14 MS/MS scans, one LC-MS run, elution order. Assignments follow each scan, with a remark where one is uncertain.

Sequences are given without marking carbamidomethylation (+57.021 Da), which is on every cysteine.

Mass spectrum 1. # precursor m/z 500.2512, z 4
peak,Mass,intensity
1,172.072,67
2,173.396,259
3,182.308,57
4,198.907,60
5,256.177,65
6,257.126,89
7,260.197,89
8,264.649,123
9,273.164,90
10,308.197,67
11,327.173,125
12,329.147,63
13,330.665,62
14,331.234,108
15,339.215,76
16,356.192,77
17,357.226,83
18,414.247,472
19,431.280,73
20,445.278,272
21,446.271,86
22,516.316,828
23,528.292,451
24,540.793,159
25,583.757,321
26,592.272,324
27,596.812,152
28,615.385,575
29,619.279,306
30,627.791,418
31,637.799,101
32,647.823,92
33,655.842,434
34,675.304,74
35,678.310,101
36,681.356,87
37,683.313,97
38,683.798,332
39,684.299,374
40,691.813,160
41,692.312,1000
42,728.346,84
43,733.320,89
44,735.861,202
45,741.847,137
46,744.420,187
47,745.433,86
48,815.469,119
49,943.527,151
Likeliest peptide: RVTGNCTQ(deam)HQAEVANAIK
Estimated confidence: 95%
Mods: deamidation on Q8
Explained intensity: 84%
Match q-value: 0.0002
Taxon: Ferrimicrobium acidiphilum
Fragment ions: 172.072 = GN internal, 256.177 = b2, 257.126 = ANA internal, 260.197 = y2, 264.649 = b5^2, 308.197 = y6^2, 329.147 = QAE internal, 331.234 = y3, 339.215 = b3-H2O, 356.192 = VANA internal, 357.226 = b3, 414.247 = b4, 445.278 = y4, 516.316 = y5, 528.292 = b5, 540.793 = y10^2, 583.757 = b10-NH3^2, 592.272 = b10^2, 596.812 = y11-NH3^2, 615.385 = y6, 619.279 = b11-NH3^2, 627.791 = b11^2, 655.842 = y12^2, 683.313 = b12-H2O^2, 683.798 = b12-NH3^2, 684.299 = b12-NH3^2+i, 692.312 = b12^2, 733.320 = b13-NH3^2, 735.861 = y13^2, 741.847 = b13^2, 744.420 = y7, 815.469 = y8, 943.527 = y9

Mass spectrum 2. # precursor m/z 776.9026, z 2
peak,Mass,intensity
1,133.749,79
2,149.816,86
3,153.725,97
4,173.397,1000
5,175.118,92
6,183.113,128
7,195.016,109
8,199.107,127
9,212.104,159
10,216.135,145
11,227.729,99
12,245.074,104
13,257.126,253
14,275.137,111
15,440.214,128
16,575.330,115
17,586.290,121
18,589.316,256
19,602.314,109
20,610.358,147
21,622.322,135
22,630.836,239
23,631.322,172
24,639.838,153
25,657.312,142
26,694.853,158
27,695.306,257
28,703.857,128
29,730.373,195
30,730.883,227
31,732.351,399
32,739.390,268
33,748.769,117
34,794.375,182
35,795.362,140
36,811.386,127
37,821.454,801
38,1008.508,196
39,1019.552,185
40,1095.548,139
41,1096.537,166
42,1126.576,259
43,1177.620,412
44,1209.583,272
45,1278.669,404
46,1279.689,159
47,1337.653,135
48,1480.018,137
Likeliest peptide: SKPNPPTVPTSATQAG
Estimated confidence: 99%
Mods: none
Explained intensity: 53%
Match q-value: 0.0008
Taxon: Ferrimicrobium acidiphilum
Fragment ions: 199.107 = b2-NH3, 212.104 = PN internal, 216.135 = b2, 257.126 = y3-H2O, 275.137 = y3, 589.316 = b12^2, 630.836 = b13-H2O^2, 631.322 = b13-NH3^2, 639.838 = b13^2, 694.853 = b14-H2O^2, 703.857 = b14^2, 730.373 = b15-H2O^2, 730.883 = b15-NH3^2, 732.351 = y8, 739.390 = b15^2, 821.454 = b8, 1019.552 = b10, 1126.576 = y12, 1177.620 = b12, 1278.669 = b13, 1337.653 = y14

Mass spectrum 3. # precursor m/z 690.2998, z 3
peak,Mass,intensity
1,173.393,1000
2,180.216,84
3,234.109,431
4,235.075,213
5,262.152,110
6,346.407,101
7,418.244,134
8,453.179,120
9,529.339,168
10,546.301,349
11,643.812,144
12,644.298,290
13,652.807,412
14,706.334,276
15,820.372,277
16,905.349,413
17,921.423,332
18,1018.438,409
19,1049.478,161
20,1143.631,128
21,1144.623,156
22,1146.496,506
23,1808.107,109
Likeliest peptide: GVMTCESPGTGATNCGAGVSR
Estimated confidence: 90%
Mods: only the fixed ones
Explained intensity: 37%
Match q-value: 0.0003
Taxon: Ferrimicrobium acidiphilum
Fragment ions: 262.152 = y2, 418.244 = y4, 546.301 = y6, 644.298 = y14-NH3^2, 652.807 = y14^2, 706.334 = y7, 820.372 = y8, 921.423 = y9, 1049.478 = y11

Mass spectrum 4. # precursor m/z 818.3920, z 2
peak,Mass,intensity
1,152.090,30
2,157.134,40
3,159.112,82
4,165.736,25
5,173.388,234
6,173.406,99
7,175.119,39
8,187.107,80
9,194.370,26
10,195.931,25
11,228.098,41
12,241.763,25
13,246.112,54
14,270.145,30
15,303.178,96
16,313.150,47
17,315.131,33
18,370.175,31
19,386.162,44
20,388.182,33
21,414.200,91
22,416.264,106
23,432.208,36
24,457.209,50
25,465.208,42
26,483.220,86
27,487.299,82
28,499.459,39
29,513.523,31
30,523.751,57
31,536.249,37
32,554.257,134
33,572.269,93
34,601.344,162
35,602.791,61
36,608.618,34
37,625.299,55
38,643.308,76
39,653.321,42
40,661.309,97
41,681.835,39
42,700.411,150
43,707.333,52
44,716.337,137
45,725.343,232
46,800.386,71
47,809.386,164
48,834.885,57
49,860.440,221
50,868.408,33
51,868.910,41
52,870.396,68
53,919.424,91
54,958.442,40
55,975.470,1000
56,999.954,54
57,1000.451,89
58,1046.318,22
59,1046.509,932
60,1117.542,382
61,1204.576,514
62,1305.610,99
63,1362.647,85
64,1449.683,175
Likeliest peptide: SVSGTSAAN(deam)CVNALQR
Estimated confidence: 99%
Mods: deamidation on N9
Explained intensity: 74%
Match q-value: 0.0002
Taxon: Ferrimicrobium acidiphilum
Fragment ions: 159.112 = a2, 175.119 = y1, 187.107 = b2, 303.178 = y2, 313.150 = b4-H2O, 414.200 = b5-H2O, 416.264 = y3, 432.208 = b5, 487.299 = y4, 523.751 = y9^2, 572.269 = b7-H2O, 601.344 = y5, 602.791 = y11^2, 643.308 = b8-H2O, 653.321 = y12^2, 661.309 = b8, 681.835 = y13^2, 700.411 = y6, 716.337 = y14-H2O^2, 725.343 = y14^2, 809.386 = parent-H2O^2, 860.440 = y7, 958.442 = y8-NH3, 975.470 = y8, 1046.509 = y9, 1117.542 = y10, 1204.576 = y11, 1305.610 = y12, 1362.647 = y13, 1449.683 = y14

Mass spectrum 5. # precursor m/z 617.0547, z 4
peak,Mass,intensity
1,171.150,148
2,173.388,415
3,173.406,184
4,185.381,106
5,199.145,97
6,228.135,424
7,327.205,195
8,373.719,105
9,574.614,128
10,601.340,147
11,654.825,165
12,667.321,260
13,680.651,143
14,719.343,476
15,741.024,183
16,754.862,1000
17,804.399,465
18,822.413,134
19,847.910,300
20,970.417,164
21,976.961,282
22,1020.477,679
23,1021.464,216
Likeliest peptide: VQVVSGGGSSVAEQLREDPQ(deam)EHR
Estimated confidence: 80%
Fragment ions: 171.150 = VV-CO internal, 199.145 = VV internal, 228.135 = b2, 327.205 = b3, 654.825 = y10^2, 667.321 = y5, 680.651 = y19^3, 719.343 = y11^2, 754.862 = y12^2, 804.399 = y13^2, 822.413 = parent^3, 847.910 = y14^2, 976.961 = y18^2, 1020.477 = y19^2

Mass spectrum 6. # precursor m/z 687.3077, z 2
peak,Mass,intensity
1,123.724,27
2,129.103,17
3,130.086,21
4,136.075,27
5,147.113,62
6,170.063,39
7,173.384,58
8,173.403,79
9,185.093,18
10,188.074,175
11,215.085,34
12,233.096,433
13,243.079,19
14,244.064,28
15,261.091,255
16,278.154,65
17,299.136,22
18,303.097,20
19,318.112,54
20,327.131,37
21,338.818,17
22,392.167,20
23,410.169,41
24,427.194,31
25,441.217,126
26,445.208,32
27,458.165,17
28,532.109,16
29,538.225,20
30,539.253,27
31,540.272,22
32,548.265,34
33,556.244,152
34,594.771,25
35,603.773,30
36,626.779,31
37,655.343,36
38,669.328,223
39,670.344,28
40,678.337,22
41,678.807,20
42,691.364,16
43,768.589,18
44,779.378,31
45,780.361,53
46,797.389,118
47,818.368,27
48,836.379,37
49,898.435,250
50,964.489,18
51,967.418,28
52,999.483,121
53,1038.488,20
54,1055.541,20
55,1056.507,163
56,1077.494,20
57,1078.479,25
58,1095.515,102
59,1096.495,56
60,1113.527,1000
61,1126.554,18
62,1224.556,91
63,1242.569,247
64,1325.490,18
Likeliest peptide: MEGGTTQLDYMK
Estimated confidence: 99%
Mods: none
Explained intensity: 76%
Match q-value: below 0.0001
Taxon: Ferrimicrobium acidiphilum
Fragment ions: 129.103 = y1-H2O, 130.086 = y1-NH3, 136.075 = imm Y, 147.113 = y1, 233.096 = a2, 243.079 = b2-H2O, 261.091 = b2, 278.154 = y2, 318.112 = b3, 441.217 = y3, 548.265 = y10-H2O^2, 556.244 = y4, 669.328 = y5, 779.378 = y6-H2O, 780.361 = y6-NH3, 797.389 = y6, 818.368 = b8, 898.435 = y7, 999.483 = y8, 1038.488 = y9-H2O, 1056.507 = y9, 1095.515 = y10-H2O, 1096.495 = y10-NH3, 1113.527 = y10, 1224.556 = y11-H2O, 1242.569 = y11

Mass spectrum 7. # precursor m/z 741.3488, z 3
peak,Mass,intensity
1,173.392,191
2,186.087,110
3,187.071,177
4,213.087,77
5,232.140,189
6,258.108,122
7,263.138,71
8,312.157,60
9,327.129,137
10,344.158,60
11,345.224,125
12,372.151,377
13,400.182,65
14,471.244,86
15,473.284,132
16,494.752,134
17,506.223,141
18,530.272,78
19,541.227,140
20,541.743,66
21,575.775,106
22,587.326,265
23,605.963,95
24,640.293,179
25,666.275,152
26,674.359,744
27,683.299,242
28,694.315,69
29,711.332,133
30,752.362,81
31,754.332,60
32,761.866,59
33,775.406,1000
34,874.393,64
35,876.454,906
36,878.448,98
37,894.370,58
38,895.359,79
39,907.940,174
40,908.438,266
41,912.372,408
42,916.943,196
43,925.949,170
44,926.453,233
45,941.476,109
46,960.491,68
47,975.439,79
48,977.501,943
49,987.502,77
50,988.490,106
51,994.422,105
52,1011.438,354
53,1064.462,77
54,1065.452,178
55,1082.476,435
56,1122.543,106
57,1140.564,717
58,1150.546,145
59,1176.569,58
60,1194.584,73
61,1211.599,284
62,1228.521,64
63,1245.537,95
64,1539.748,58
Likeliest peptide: ADANPDVN(deam)NVAYTTTSNQLGR
Estimated confidence: 65%
Also possible: ADANPDVNN(deam)VAYTTTSNQLGR - 35%
The site of the modification is ambiguous.
Taxon: Ferrimicrobium acidiphilum
Fragment ions (first sequence): 186.087 = AN internal, 187.071 = b2, 213.087 = PD internal, 232.140 = y2, 258.108 = b3, 312.157 = PDV internal, 327.129 = NPD internal, 344.158 = a4, 345.224 = y3, 372.151 = b4, 400.182 = N(deam)NVA internal, 473.284 = y4, 541.227 = PDVN(deam)N internal, 587.326 = y5, 640.293 = PDVN(deam)NV internal, 666.275 = b7-NH3, 674.359 = y6, 683.299 = b7, 761.866 = y14-NH3^2, 775.406 = y7, 876.454 = y8, 912.372 = b9, 916.943 = y17-H2O^2, 925.949 = y17^2, 926.453 = y17^2+i, 977.501 = y9, 1011.438 = b10, 1064.462 = b11-H2O, 1065.452 = b11-NH3, 1082.476 = b11, 1122.543 = y10-H2O, 1140.564 = y10, 1194.584 = y11-NH3, 1211.599 = y11, 1228.521 = b12-NH3, 1245.537 = b12, 1539.748 = y14

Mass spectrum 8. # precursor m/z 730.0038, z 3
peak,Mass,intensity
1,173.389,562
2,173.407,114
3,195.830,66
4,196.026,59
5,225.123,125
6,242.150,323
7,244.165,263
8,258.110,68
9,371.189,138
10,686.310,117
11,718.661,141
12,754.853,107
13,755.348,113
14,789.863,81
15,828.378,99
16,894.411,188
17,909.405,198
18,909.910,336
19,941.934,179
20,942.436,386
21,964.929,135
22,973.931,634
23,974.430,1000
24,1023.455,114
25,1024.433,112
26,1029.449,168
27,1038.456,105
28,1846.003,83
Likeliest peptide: LQEYEQM(ox)KVQ(deam)GDFEAMPK
Estimated confidence: 75%
Also possible: LQEYEQ(deam)M(ox)KVQGDFEAMPK - 10%
The site of the modification is ambiguous.
Taxon: Ferrimicrobium acidiphilum
Fragment ions (first sequence): 225.123 = b2-NH3, 242.150 = b2, 244.165 = y2, 371.189 = b3, 754.853 = y13-NH3^2, 755.348 = y13-NH3^2+i, 894.411 = y8, 909.405 = y15^2, 909.910 = y15^2+i, 941.934 = y16-CH4SO^2, 942.436 = y16-CH4SO^2+i, 964.929 = y16-H2O^2, 973.931 = y16^2, 974.430 = y16^2+i, 1023.455 = y9, 1029.449 = y17-NH3^2

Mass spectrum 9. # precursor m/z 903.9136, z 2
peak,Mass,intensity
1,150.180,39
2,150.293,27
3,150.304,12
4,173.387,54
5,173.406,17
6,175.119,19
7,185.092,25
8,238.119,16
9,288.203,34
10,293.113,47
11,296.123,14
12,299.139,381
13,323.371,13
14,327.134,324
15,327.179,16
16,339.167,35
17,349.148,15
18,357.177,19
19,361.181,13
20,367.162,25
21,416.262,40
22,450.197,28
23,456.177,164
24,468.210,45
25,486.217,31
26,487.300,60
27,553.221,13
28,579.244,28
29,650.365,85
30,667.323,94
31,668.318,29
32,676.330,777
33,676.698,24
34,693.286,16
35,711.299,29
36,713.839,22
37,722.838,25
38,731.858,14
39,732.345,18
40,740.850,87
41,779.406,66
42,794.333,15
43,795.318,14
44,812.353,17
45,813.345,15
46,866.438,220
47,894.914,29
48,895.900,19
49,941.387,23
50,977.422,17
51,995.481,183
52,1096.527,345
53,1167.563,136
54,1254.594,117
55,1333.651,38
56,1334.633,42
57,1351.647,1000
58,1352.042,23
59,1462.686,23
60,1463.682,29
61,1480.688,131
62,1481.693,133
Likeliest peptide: YYEPSATESEYAQLR
Estimated confidence: 99%
Mods: none
Explained intensity: 89%
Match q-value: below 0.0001
Taxon: Ferrimicrobium acidiphilum
Fragment ions: 175.119 = y1, 185.092 = PS internal, 288.203 = y2, 293.113 = YE internal, 299.139 = a2, 327.134 = b2, 357.177 = PSAT internal, 416.262 = y3, 456.177 = b3, 486.217 = PSATE internal, 487.300 = y4, 650.365 = y5, 667.323 = y12-H2O^2, 676.330 = y12^2, 693.286 = b6-H2O, 711.299 = b6, 732.345 = y13-NH3^2, 740.850 = y13^2, 779.406 = y6, 794.333 = b7-H2O, 812.353 = b7, 866.438 = y7, 894.914 = parent-H2O^2, 941.387 = b8, 995.481 = y8, 1096.527 = y9, 1167.563 = y10, 1254.594 = y11, 1333.651 = y12-H2O, 1334.633 = y12-NH3, 1351.647 = y12, 1462.686 = y13-H2O, 1463.682 = y13-NH3, 1480.688 = y13, 1481.693 = y13+i

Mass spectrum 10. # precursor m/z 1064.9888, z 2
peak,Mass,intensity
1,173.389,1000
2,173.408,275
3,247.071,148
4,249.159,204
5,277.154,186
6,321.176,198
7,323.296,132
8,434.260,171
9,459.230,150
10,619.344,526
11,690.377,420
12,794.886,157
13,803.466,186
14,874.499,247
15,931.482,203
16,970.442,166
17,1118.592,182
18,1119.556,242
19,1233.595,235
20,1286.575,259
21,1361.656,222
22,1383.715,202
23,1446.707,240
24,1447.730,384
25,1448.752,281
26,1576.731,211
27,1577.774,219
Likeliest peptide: YLEM(ox)SQQDEN(deam)ALAGQLSSK
Estimated confidence: 90%
Mods: oxidation on M4 and deamidation on N10
Explained intensity: 40%
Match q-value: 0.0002
Taxon: Ferrimicrobium acidiphilum
Fragment ions: 249.159 = a2, 277.154 = b2, 321.176 = y3, 434.260 = y4, 619.344 = y6, 690.377 = y7, 803.466 = y8, 874.499 = y9, 1233.595 = y12, 1361.656 = y13, 1576.731 = y15

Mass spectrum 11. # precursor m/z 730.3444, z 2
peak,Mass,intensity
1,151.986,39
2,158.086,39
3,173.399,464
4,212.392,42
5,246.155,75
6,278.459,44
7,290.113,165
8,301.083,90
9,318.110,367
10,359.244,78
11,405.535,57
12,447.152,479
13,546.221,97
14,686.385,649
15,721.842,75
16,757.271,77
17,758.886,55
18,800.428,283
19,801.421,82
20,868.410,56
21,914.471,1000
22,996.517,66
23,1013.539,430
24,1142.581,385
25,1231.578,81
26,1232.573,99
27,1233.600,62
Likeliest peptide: DW(ox)EVNNPTELAR
Estimated confidence: 75%
Fragment ions: 246.155 = y2, 290.113 = a2, 318.110 = b2, 359.244 = y3, 447.152 = b3, 546.221 = b4, 686.385 = y6, 800.428 = y7, 914.471 = y8, 996.517 = y9-NH3, 1013.539 = y9, 1142.581 = y10

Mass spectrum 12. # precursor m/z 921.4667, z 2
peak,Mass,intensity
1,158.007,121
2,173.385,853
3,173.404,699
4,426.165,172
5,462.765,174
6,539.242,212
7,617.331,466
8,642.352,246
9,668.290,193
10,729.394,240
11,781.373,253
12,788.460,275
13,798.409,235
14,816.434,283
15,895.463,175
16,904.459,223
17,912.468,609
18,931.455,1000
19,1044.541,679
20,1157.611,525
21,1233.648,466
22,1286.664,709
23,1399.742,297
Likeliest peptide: QADQLELIDSSPQ(deam)QLR
Estimated confidence: 50%
Also possible: QADQLELIDSSPQQ(deam)LR - 45%
The site of the modification is ambiguous.
Taxon: Ferrimicrobium acidiphilum
Fragment ions (first sequence): 426.165 = b4-NH3, 539.242 = b5-NH3, 642.352 = y5, 668.290 = b6-NH3, 729.394 = y6, 781.373 = b7-NH3, 798.409 = b7, 816.434 = y7, 912.468 = parent-H2O^2, 931.455 = y8, 1044.541 = y9, 1157.611 = y10, 1286.664 = y11, 1399.742 = y12

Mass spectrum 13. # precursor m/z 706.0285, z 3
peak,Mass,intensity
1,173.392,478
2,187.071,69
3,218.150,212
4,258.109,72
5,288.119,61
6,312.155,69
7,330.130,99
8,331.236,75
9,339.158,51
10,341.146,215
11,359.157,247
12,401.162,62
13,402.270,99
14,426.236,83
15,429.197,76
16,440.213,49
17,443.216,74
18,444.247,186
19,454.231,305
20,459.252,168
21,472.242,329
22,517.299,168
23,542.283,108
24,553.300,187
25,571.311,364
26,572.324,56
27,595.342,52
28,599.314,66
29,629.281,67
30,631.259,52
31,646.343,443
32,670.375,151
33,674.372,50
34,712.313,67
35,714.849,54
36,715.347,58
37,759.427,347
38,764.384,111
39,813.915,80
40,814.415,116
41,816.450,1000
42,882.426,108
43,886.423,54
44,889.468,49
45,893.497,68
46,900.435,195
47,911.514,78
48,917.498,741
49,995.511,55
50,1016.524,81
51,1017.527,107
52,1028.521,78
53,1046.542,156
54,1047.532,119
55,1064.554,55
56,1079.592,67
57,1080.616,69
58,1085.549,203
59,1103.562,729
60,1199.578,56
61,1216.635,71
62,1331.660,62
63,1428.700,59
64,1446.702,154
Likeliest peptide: AADTIVVDDLGETGLEDAIAK
Estimated confidence: 99%
Mods: none
Explained intensity: 79%
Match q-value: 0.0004
Taxon: Ferrimicrobium acidiphilum
Fragment ions: 187.071 = AD internal, 218.150 = y2, 258.109 = b3, 288.119 = ADT internal, 330.130 = VDD internal, 331.236 = y3, 341.146 = b4-H2O, 359.157 = b4, 402.270 = y4, 429.197 = VVDD internal, 443.216 = VDDL internal, 444.247 = a5, 454.231 = b5-H2O, 459.252 = y9^2, 472.242 = b5, 517.299 = y5, 553.300 = b6-H2O, 571.311 = b6, 646.343 = y6, 670.375 = b7, 714.849 = y14-H2O^2, 715.347 = y14-NH3^2, 759.427 = y7, 764.384 = y15-H2O^2, 813.915 = y16-H2O^2, 814.415 = y16-NH3^2, 816.450 = y8, 882.426 = b9-H2O, 900.435 = b9, 917.498 = y9, 995.511 = b10-H2O, 1028.521 = y10-H2O, 1046.542 = y10, 1085.549 = y11-H2O, 1103.562 = y11, 1199.578 = b12, 1216.635 = y12, 1428.700 = y14-H2O, 1446.702 = y14

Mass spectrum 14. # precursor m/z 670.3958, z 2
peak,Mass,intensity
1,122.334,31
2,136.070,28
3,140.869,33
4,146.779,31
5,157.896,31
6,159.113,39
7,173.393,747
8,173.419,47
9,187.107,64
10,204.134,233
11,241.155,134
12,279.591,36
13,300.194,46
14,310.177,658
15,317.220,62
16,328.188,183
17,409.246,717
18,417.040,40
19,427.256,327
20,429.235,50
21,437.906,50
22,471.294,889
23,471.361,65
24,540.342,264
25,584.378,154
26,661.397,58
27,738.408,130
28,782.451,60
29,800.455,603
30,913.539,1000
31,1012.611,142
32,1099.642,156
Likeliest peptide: (fo)-VLSVLESLPGIGK
Estimated confidence: 90%
Mods: formylation on the N-terminus
Explained intensity: 83%
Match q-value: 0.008
Taxon: Ferrimicrobium acidiphilum
Fragment ions: 187.107 = y2-NH3, 204.134 = y2, 241.155 = b2, 300.194 = a3, 310.177 = b3-H2O, 317.220 = y3, 328.188 = b3, 409.246 = b4-H2O, 427.256 = b4, 429.235 = SVLE internal, 471.294 = y5, 540.342 = b5, 584.378 = y6, 661.397 = parent-H2O^2, 738.408 = b7-H2O, 782.451 = y8-H2O, 800.455 = y8, 913.539 = y9, 1012.611 = y10, 1099.642 = y11

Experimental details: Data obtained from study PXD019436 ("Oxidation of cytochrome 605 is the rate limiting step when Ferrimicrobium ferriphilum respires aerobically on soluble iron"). Source organism: Ferrimicrobium acidiphilum DSM 19497. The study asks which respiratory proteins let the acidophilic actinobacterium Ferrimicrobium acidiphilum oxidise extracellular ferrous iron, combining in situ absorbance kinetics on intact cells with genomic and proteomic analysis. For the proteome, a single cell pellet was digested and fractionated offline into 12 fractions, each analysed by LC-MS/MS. Conditions of this sample: run type: fraction series; strain: DSM 19497; material: cells; fraction: basic reverse phase fraction 05. Peptides were generated by digestion with trypsin. Note that the data were acquired on Orbitrap Fusion with HCD fragmentation.